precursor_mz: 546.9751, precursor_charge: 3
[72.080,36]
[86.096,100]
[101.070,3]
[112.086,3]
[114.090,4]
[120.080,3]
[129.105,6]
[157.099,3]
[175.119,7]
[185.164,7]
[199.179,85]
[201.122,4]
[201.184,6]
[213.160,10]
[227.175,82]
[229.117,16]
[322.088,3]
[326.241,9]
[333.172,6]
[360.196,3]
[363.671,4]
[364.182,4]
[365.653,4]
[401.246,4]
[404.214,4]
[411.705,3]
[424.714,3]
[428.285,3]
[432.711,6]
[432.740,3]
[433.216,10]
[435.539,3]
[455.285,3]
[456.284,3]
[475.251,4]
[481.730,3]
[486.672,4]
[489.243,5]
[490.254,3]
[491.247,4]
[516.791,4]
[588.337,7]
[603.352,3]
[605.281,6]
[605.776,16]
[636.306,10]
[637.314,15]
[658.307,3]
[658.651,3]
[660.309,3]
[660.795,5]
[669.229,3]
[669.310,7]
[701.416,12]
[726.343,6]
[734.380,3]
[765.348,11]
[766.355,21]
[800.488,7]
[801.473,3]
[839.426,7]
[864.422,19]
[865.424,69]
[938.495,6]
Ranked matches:
#1 KPAEDGQLVILAAGEK, probability 90%
PTMs: none | Error: +2.8 ppm | Bonds covered: 7 of 15 | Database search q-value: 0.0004 | Order not shown by the fragments: K1-Q7, G14-K16
Peak assignments: 86.096 (immonium L/I), 72.080 (immonium V), 701.416 (y7), 839.426 (b8), 588.337 (y6), 800.488 (y8), 726.343 (b7), 333.172 (y3), 938.495 (b9), 363.671 (b7^2+), 475.251 (y5), 404.214 (y4), 411.705 (b8-NH3^2+), 101.070 (immonium Q)

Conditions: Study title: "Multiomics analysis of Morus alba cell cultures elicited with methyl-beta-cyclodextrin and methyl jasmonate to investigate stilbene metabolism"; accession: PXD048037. In terms of species, the sample is from Morus alba. Morus alba cell suspension cultures were elicited with methyl-beta-cyclodextrin plus methyl jasmonate to study stilbene biosynthesis. Elicited and control cultures were sampled over a time course, and label-free proteomics was run at 24, 48 and 72 hours alongside RNA-seq used to reannotate the genome. The sample was digested using trypsin. MS2 spectra: CID, acquired on 6550 iFunnel Q-TOF LC/MS.